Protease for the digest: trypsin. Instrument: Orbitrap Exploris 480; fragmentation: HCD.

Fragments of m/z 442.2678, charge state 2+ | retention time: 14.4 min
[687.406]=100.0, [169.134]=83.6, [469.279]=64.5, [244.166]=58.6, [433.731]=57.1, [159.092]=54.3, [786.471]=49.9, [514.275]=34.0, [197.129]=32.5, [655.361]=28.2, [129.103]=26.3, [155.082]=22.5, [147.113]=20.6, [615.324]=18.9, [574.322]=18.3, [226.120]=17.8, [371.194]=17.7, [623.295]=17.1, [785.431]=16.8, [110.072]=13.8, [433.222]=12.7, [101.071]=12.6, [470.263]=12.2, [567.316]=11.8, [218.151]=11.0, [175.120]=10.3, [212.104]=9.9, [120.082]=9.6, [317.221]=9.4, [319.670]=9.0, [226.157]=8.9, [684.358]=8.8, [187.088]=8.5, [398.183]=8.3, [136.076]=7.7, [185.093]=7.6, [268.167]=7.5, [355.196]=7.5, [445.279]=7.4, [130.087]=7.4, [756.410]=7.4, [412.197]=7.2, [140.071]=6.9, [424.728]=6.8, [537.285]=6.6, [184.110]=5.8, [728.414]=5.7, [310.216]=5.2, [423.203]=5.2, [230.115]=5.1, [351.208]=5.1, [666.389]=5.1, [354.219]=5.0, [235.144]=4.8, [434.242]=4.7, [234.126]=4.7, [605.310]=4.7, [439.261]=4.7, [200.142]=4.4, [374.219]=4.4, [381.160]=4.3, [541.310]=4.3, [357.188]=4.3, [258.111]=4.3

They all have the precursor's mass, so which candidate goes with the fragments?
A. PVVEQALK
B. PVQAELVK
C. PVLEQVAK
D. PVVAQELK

Result: C, PVLEQVAK. Compare the matched b and y ions: 4 for A, 4 for B, 12 for C and 4 for D.

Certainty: near certain, 99%
Interpreted peaks: 101.071 (Q immonium), 129.103 (y1-H2O), 130.087 (y1-NH3), 147.113 (y1), 169.134 (a2), 197.129 (b2), 200.142 (y2-H2O), 218.151 (y2), 310.216 (b3), 317.221 (y3), 371.194 (int. LEQ), 439.261 (b4), 445.279 (y4), 470.263 (int. VLEQ), 567.316 (b5), 574.322 (y5), 666.389 (b6), 687.406 (y6), 786.471 (y7)